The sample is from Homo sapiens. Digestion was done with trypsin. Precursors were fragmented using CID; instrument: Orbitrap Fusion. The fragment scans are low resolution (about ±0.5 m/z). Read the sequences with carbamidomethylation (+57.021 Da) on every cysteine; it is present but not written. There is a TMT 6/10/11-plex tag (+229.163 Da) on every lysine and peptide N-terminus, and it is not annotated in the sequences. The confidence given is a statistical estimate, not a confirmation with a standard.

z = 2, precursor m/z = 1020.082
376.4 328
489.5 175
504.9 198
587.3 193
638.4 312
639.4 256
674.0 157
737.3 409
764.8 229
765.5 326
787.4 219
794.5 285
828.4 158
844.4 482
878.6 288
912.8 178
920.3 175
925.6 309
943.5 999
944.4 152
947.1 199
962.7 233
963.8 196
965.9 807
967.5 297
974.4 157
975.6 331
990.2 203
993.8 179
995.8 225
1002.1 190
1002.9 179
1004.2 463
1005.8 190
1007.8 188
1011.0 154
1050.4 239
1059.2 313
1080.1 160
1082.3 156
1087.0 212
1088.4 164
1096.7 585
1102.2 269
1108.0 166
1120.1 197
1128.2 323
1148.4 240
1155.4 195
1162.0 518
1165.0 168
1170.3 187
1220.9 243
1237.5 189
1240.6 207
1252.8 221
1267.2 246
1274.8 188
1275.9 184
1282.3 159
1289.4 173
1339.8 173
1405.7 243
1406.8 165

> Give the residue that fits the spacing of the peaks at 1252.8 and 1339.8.
They sit 87.0 apart, and that matches serine (S) (residue mass 87.0).

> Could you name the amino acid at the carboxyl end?
Lysine (K)

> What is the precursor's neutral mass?
2038.149 Da = 2 × (m/z − 1.00728).

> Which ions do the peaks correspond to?
376.4 y1; 587.3 b3; 765.5 y4; 787.4 b5; 844.4 b6; 878.6 y5; 925.6 b7-H2O; 943.5 b7; 944.4 b7 M+1; 1011.0 precursor-H2O++; 1096.7 y7; 1252.8 y9; 1274.8 b10; 1275.9 b10 M+1; 1339.8 y10

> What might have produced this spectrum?
VEEISGVAFIFNQK - firm, 99%

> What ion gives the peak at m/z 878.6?
m/z 878.6 is labelled y5, which refers to the last 5 residues (IFNQK), charge 1+.

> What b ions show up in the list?
b3, b5, b6, b7 and b10.